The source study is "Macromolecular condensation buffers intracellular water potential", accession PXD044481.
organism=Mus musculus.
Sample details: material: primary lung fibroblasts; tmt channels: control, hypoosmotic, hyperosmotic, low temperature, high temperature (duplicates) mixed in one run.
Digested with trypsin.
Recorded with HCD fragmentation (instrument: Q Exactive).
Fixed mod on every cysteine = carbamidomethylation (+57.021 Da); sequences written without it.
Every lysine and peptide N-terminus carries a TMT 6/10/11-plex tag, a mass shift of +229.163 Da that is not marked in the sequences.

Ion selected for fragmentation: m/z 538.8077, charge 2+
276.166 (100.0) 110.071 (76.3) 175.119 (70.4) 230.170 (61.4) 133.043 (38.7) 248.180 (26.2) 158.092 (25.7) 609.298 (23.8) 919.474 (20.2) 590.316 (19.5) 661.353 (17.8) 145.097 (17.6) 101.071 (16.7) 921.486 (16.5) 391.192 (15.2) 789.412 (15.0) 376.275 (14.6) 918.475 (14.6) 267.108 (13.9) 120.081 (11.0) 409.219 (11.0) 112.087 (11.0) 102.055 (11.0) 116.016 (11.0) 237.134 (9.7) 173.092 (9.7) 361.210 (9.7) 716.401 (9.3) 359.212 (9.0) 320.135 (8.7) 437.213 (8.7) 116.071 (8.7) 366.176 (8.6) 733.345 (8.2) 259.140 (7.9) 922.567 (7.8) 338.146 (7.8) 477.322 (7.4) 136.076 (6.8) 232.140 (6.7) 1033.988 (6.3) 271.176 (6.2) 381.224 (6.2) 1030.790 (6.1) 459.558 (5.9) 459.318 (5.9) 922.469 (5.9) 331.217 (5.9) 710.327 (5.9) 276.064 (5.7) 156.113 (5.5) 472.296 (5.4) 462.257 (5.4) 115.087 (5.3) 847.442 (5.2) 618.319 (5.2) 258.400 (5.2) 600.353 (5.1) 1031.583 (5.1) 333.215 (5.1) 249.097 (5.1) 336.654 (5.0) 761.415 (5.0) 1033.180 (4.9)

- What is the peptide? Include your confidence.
    MTQAQLR, 0.98

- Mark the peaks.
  {"101.071": "Q immonium", "112.087": "R-NH3 immonium", "158.092": "y1-NH3+", "175.119": "y1+", "230.170": "intact tag", "271.176": "y2-NH3+", "333.215": "a1+", "361.210": "b1+", "462.257": "b2+", "590.316": "b3+", "661.353": "b4+", "716.401": "y6+", "761.415": "a5+", "789.412": "b5+"}